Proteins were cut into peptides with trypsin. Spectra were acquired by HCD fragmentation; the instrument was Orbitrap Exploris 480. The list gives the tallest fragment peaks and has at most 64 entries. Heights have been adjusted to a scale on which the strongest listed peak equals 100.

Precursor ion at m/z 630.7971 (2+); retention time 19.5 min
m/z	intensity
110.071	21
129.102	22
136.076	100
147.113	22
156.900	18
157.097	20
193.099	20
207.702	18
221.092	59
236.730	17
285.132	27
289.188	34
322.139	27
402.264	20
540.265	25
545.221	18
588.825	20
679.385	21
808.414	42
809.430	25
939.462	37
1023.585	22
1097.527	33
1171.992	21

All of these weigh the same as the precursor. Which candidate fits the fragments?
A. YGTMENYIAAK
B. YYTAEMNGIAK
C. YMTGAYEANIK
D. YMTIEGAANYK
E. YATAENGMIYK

A - YGTMENYIAAK.

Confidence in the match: almost certain, 99%
Peak annotations:
129.102  y1-H2O
136.076  imm(Y)
147.113  y1
193.099  a2
221.092  b2
289.188  y3
322.139  b3
402.264  y4
540.265  y10-H2O^2
679.385  y6
808.414  y7
939.462  y8
1097.527  y10